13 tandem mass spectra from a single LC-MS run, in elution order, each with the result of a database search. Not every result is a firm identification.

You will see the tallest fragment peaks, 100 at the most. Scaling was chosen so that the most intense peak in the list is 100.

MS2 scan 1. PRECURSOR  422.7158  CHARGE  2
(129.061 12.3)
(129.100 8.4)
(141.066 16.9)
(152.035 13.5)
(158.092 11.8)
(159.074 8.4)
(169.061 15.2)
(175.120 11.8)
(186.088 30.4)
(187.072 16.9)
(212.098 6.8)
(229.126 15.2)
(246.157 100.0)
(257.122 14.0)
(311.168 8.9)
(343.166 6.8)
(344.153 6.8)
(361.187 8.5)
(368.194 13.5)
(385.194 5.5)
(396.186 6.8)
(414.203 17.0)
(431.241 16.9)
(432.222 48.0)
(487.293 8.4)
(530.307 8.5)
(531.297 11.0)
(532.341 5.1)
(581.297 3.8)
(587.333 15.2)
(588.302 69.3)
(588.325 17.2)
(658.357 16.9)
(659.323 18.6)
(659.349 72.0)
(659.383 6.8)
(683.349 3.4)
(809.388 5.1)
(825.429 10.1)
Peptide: GQAGVAN[Deamidated]AR
Match probability: 99%
Not ruled out: none close
Fragment assignments: 246.157: y2 | 659.349: y7 | 432.222: y4 | 186.088: b2 | 414.203: precursor-NH3^2 | 187.072: AN[Deamidated] internal | 169.061: b2-NH3 | 257.122: b3 | 158.092: a2 | 175.120: y1 | 531.297: y5 | 361.187: y3 | 159.074: AN[Deamidated]-CO internal | 343.166: GVAN[Deamidated] internal | 396.186: b5-NH3

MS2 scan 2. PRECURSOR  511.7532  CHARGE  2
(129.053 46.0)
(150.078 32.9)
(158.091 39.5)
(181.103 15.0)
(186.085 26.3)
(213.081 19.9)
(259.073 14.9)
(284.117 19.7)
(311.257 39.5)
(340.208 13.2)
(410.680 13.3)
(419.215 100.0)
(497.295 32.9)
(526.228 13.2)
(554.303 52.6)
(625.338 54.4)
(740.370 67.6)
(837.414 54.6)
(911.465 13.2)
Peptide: NAPDAGPPQR
Match probability: 99%
Not ruled out: none close
Fragment assignments: 419.215: y8^2 | 740.370: y7 | 837.414: y8 | 625.338: y6 | 554.303: y5 | 158.091: a2 | 497.295: y4 | 186.085: b2 | 526.228: b6

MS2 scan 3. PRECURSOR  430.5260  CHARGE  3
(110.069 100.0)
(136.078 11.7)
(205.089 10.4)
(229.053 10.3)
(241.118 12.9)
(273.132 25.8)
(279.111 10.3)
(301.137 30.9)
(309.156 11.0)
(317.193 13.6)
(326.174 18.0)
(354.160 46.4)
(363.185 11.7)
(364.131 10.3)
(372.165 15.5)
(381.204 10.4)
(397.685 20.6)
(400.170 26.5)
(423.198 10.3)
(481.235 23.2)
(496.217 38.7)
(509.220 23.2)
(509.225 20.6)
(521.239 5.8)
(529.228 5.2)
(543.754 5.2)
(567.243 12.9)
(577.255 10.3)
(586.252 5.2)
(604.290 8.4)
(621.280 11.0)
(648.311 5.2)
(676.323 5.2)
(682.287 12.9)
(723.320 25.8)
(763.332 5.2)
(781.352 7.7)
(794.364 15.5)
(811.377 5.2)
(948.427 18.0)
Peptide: HYAHVDAPGHAD
Match probability: 99%
Not ruled out: none close
Fragment assignments: 110.069: immonium H | 354.160: b3-H2O | 496.217: y5 | 301.137: b2 | 273.132: a2 | 723.320: b6 | 481.235: a4 | 397.685: b7^2 | 509.225: b4 | 948.427: b9 | 372.165: b3 | 794.364: b7 | 567.243: y6 | 682.287: y7 | 136.078: immonium Y | 363.185: APGH internal | 205.089: y2 | 423.198: AHVD internal | 781.352: y8 | 763.332: y8-H2O

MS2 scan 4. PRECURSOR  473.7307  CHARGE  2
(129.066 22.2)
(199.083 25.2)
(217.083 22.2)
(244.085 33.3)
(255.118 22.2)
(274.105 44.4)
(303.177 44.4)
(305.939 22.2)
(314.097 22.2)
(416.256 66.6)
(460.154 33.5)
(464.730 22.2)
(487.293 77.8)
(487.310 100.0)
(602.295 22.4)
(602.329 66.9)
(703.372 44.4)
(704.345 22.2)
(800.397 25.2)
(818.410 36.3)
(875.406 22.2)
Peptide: AGDTDAIAGR
Match probability: 99%
Not ruled out: none close
Fragment assignments: 487.293: y5 | 602.329: y6 | 416.256: y4 | 274.105: GDT internal | 303.177: y3 | 703.372: y7 | 818.410: y8 | 460.154: b5 | 244.085: b3 | 800.397: y8-H2O | 129.066: b2 | 217.083: DT internal | 464.730: precursor-H2O^2 | 875.406: y9

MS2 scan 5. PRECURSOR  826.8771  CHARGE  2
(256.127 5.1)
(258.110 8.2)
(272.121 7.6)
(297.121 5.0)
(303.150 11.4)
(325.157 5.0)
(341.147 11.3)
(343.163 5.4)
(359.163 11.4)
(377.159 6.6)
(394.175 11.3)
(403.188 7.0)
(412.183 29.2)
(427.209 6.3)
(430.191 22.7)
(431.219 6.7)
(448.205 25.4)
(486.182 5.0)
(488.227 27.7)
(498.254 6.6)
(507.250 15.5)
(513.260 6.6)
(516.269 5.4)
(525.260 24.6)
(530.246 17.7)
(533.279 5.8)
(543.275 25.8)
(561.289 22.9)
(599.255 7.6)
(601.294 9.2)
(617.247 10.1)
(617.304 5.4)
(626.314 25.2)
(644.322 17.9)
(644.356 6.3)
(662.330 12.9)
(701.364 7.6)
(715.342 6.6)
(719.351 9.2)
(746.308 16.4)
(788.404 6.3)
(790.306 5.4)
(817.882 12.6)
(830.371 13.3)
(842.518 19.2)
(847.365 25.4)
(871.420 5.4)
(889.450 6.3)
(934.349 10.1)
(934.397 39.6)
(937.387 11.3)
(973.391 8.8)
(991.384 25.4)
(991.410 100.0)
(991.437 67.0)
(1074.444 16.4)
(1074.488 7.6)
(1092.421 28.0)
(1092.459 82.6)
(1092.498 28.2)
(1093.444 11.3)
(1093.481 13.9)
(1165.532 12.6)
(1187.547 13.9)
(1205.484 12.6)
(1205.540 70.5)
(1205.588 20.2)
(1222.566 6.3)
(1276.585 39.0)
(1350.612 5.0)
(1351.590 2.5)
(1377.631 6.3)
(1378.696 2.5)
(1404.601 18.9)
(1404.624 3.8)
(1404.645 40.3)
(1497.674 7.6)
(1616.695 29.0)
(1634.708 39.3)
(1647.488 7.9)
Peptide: SSTTALTGSTEEGQFH
Match probability: 99%
Not ruled out: none close
Fragment assignments: 991.410: y9 | 1092.459: y10 | 1205.540: y11 | 934.397: y8 | 1276.585: y12 | 488.227: y4 | 543.275: b6-H2O | 448.205: b5 | 847.365: y7 | 561.289: b6 | 430.191: b5-H2O | 644.322: b7-H2O | 746.308: y6 | 1074.444: y10-H2O | 1187.547: y11-H2O | 1093.481: y10 isotope | 662.330: b7 | 817.882: precursor-H2O^2 | 1165.532: b12 | 303.150: y2 | 359.163: b4-H2O | 719.351: b8 | 973.391: y9-H2O | 258.110: b3-H2O | 599.255: y5-H2O | 701.364: b8-H2O | 1497.674: b15 | 431.219: y3 | 377.159: b4 | 1377.631: y13 | 788.404: b9-H2O | 889.450: b10-H2O | 1222.566: b13 | 1350.612: b14

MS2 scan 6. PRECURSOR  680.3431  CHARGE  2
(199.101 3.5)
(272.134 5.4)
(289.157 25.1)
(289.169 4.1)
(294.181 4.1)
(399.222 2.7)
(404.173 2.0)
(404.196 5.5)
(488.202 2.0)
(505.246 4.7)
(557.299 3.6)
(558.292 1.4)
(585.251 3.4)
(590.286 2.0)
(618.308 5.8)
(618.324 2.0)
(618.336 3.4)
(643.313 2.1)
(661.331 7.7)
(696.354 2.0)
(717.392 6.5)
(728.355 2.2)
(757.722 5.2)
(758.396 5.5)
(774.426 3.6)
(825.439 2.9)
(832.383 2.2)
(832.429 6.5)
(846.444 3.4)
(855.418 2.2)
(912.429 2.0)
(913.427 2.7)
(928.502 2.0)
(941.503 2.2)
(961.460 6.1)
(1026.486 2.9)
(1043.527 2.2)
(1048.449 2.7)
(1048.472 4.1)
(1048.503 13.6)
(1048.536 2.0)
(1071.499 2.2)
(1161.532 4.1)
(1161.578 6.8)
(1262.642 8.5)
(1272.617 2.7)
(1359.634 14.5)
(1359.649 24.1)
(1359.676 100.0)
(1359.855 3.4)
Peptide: PTLSEDVLTDNR
Match probability: 99%
Not ruled out: none close
Fragment assignments: 1359.676: precursor | 289.157: y2 | 1048.503: y9 | 1262.642: y11 | 1161.578: y10 | 717.392: y6 | 832.429: y7 | 961.460: y8 | 404.196: y3 | 272.134: y2-NH3 | 505.246: y4 | 294.181: b3-H2O | 199.101: b2 | 399.222: b4 | 855.418: b8 | 1043.527: a10 | 1071.499: b10 | 643.313: b6 | 488.202: y4-NH3 | 618.324: y5

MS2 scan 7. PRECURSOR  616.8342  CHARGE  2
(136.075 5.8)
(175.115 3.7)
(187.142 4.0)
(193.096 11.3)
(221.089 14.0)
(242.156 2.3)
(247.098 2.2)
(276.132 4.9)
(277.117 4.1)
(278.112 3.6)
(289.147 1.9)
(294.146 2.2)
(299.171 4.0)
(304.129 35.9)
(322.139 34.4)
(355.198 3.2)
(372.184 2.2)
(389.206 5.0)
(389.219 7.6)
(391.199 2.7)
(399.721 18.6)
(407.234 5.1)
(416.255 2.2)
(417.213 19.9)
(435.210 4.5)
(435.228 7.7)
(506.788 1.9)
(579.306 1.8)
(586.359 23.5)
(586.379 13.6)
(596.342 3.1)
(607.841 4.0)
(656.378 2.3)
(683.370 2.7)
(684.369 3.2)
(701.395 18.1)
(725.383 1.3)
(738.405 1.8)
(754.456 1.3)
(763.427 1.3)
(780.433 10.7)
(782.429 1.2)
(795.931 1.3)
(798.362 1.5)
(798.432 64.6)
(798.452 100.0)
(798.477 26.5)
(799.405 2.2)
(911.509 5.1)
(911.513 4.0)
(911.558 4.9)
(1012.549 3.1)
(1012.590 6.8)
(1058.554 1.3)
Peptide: GYTLPN[Deamidated]GLQLR
Match probability: 99%
Not ruled out: none close
Fragment assignments: 798.452: y7 | 304.129: b3-H2O | 322.139: b3 | 586.359: y5 | 417.213: b4-H2O | 399.721: y7^2 | 701.395: y6 | 221.089: b2 | 193.096: a2 | 435.228: b4 | 1012.590: y9 | 136.075: immonium Y | 299.171: GLQ internal | 607.841: precursor-H2O^2 | 911.513: y8 | 175.115: y1 | 684.369: y6-NH3 | 391.199: y7-NH3^2 | 294.146: a3 | 416.255: y3 | 799.405: b8-H2O | 506.788: y9^2 | 579.306: y10-H2O^2 | 1058.554: b10

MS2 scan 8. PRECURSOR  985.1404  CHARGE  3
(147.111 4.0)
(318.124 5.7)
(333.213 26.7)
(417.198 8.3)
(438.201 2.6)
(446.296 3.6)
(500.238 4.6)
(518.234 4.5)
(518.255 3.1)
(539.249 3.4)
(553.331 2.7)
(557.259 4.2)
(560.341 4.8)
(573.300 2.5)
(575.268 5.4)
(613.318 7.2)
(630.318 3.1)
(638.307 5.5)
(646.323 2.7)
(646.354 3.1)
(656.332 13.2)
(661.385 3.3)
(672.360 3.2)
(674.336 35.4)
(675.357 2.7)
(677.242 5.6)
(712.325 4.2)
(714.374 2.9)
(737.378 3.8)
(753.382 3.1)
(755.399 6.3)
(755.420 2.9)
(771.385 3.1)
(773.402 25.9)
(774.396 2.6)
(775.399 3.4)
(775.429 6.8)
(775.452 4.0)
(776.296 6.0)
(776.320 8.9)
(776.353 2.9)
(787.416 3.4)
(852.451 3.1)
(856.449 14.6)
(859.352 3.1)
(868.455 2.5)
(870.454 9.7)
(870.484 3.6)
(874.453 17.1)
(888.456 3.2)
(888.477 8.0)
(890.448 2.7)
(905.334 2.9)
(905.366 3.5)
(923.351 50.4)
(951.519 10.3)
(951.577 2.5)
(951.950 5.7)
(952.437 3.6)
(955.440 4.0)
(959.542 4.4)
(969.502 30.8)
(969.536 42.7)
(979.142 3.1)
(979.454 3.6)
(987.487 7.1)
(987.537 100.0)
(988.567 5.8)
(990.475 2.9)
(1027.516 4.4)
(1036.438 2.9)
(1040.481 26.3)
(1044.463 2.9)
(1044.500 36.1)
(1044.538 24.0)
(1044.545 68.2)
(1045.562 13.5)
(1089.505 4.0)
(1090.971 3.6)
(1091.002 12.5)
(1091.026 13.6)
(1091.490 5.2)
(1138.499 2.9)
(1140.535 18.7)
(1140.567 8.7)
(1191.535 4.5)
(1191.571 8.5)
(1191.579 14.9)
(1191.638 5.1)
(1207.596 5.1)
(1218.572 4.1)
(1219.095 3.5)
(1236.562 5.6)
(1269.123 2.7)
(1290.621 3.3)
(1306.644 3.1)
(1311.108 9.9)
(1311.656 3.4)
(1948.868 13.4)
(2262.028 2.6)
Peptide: TTDVTGVVTLPEGTEM[Dioxidation]VM[Oxidation]PGDNTNISVK
Match probability: 85%
Not ruled out: none close
Fragment assignments: 987.537: b10 | 969.536: b10-H2O | 674.336: b7 | 333.213: y3 | 1040.481: y19^2 | 773.402: b8 | 1044.538: y10 | 1140.535: y21^2 | 874.453: b9 | 856.449: b9-H2O | 1948.868: y18-H2O | 656.332: b7-H2O | 1091.002: y20^2 | 1191.571: y11 | 417.198: b4 | 775.429: y7 | 755.399: b8-H2O | 318.124: b3 | 677.242: PEGTEM[Dioxidation] internal | 575.268: b6 | 1091.490: y20^2 isotope | 560.341: y5 | 500.238: b5-H2O | 959.542: a10 | 1027.516: y10-NH3 | 557.259: b6-H2O | 1218.572: y23^2 | 147.111: y1 | 979.454: precursor-NH3^3 | 446.296: y4 | 661.385: y6 | 1290.621: y12 | 518.255: b5 | 979.142: precursor-H2O^3 | 890.448: y8 | 1269.123: y24^2 | 2262.028: y21-H2O | 774.396: b8 isotope

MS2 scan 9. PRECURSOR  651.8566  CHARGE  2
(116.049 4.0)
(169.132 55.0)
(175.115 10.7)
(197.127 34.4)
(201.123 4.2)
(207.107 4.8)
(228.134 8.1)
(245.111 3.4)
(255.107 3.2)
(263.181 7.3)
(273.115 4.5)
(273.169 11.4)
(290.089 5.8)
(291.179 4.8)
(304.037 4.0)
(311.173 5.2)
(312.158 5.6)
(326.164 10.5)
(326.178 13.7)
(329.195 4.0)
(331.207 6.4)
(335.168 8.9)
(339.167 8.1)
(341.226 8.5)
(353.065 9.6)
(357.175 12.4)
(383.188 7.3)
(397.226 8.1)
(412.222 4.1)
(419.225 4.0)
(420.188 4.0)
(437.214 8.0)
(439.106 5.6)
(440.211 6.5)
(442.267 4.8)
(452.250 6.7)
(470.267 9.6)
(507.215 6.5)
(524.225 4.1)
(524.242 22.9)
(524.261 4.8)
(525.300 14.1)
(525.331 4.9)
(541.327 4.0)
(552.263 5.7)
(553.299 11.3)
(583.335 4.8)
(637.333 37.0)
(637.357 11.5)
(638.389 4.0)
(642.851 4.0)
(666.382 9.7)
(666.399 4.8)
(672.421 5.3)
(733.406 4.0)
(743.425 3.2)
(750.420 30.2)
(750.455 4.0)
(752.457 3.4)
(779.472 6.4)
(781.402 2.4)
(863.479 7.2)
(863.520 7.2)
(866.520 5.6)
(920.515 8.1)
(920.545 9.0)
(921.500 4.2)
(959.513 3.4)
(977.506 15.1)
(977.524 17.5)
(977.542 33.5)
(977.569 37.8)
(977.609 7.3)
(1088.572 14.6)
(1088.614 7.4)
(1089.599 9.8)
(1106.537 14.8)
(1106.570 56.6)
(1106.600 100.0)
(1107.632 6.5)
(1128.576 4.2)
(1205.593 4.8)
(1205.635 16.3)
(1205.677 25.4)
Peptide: PVEGGLLISFDR
Match probability: 99%
Not ruled out: none close
Fragment assignments: 1106.570: y10 | 169.132: a2 | 637.333: y5 | 197.127: b2 | 977.542: y9 | 750.420: y6 | 524.242: y4 | 1205.635: y11 | 1088.572: y10-H2O | 525.300: a6 | 357.175: EGGL internal | 553.299: b6 | 175.115: y1 | 326.164: b3 | 666.382: b7 | 228.134: GGL internal | 920.515: y8 | 437.214: y3 | 383.188: b4 | 863.479: y7 | 452.250: y8-NH3^2 | 440.211: b5 | 507.215: y4-NH3 | 779.472: b8 | 866.520: b9 | 273.115: y2-NH3 | 201.123: IS internal | 1128.576: b11 | 412.222: a5 | 642.851: precursor-H2O^2 | 733.406: y6-NH3 | 420.188: y3-NH3 | 638.389: a7 | 959.513: y9-H2O

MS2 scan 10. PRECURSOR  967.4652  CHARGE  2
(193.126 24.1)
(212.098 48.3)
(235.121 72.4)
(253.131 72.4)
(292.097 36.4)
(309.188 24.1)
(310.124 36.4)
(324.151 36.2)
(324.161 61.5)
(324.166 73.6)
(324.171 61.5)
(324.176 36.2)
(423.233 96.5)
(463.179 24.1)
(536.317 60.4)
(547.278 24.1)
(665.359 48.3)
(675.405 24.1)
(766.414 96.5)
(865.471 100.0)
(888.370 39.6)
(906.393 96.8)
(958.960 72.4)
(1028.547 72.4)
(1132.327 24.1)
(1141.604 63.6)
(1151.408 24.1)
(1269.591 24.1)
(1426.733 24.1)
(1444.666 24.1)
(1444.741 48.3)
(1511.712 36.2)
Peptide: NPDYSDTLYVTELVAPH
Match probability: 99%
Not ruled out: none close
Fragment assignments: 865.471: y8 | 906.393: b8 | 423.233: y4 | 766.414: y7 | 324.166: y3 | 235.121: y2-H2O | 253.131: y2 | 958.960: precursor-NH3^2 | 1028.547: y9 | 1141.604: y10 | 536.317: y5 | 212.098: b2 | 665.359: y6 | 1444.741: y13 | 888.370: b8-H2O | 1511.712: b13 | 463.179: PDYS internal | 1269.591: b11 | 1426.733: y13-H2O

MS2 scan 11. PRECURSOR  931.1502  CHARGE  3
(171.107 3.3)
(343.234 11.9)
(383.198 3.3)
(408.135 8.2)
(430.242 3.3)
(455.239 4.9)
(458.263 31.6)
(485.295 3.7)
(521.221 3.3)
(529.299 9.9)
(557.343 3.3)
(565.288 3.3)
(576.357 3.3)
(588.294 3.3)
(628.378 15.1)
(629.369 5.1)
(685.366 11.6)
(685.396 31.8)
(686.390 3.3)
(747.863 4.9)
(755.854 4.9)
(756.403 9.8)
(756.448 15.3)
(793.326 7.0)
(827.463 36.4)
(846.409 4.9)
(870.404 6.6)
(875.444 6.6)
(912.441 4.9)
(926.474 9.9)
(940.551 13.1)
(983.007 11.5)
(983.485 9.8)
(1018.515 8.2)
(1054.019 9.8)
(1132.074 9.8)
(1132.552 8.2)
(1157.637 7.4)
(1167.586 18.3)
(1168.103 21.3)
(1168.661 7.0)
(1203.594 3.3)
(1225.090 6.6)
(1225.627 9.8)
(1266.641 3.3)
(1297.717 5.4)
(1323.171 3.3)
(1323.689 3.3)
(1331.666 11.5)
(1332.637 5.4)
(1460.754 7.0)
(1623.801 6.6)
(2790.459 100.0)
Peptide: N[Deamidated]LPAGHGLNAQTGVYEDLLAAGVADPVK
Match probability: 55%
Not ruled out: NLPAGHGLN[Deamidated]AQTGVYEDLLAAGVADPVK (40%)
Fragment assignments for the first candidate: 827.463: y9 | 685.396: y7 | 458.263: y4 | 1168.103: b24^2 isotope | 1167.586: b24^2 | 628.378: y6 | 940.551: y10 | 343.234: y3 | 1331.666: b14 | 983.007: b19^2 | 529.299: y5 | 926.474: b18^2 | 756.403: y8 | 1054.019: b21^2 | 1132.074: b23^2 | 408.135: YED internal | 1018.515: b20^2 | 1168.661: y12 | 1460.754: y14 | 875.444: b9 | 1225.090: b25^2 | 1623.801: b16 | 1297.717: y13 | 747.863: b15^2 | 1323.171: b27^2 | 1323.689: b27^2 isotope | 383.198: VADP internal | 521.221: YEDL internal | 588.294: b12^2 | 686.390: y7 isotope

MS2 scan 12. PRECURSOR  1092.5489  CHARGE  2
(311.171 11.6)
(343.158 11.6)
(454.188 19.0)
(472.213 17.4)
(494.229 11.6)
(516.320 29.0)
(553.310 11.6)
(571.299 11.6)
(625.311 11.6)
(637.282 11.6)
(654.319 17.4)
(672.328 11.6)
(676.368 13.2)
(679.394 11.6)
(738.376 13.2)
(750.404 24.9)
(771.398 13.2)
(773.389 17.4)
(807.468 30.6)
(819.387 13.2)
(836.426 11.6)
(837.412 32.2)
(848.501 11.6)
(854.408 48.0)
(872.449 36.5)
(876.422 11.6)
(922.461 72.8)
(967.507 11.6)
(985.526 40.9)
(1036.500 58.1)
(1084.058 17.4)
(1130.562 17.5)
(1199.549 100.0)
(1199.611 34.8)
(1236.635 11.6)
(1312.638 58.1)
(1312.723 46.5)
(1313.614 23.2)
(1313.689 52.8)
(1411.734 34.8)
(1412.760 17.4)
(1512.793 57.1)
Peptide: ENLDVTTVIYNN[Deamidated]GAYDILR
Match probability: 98%
Not ruled out: none close
Fragment assignments: 1199.549: y10 | 922.461: y8 | 1036.500: y9 | 1312.638: y11 | 1512.793: y13 | 854.408: b8-H2O | 985.526: b9 | 872.449: b8 | 1411.734: y12 | 807.468: y7 | 516.320: y4 | 750.404: y6 | 454.188: b4-H2O | 1130.562: b10-H2O | 472.213: b4 | 654.319: b6-H2O | 773.389: b7 | 1084.058: precursor-NH3^2 | 1412.760: y12 isotope | 571.299: b5 | 672.328: b6 | 679.394: y5 | 967.507: b9-H2O

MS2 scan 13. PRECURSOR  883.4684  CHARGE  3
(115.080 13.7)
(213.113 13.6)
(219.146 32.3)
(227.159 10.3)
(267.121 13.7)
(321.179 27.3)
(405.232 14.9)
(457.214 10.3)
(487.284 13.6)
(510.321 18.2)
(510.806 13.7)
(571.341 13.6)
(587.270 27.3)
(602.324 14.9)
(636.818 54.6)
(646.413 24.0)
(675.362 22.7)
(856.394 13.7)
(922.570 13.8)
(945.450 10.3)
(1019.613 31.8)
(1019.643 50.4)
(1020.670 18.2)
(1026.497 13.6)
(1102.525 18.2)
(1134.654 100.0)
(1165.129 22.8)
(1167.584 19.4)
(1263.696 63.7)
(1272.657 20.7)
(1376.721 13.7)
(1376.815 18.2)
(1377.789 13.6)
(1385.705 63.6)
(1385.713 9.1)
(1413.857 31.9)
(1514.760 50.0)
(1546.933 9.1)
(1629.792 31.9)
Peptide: FVTDPERQEAVLEDPYILLVSSK
Match probability: 90%
Not ruled out: none close
Fragment assignments: 1134.654: y10 | 1263.696: y11 | 1385.705: b12 | 636.818: b11^2 | 1514.760: b13 | 219.146: a2 | 1629.792: b14 | 1019.613: y9 | 321.179: y3 | 587.270: b10^2 | 646.413: y6 | 1272.657: b11 | 510.321: y9^2 | 1102.525: b9 | 922.570: y8 | 1376.721: y12 | 945.450: b16^2 | 1546.933: y14

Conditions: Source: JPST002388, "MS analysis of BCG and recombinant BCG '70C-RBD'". Experimental condition: organism: Mycobacterium bovis BCG; medium: Sauton medium; extract: SDS-PAGE gel band, in-gel trypsin digest. Protein digestion was performed with trypsin. The peptides were measured on TripleTOF 5600.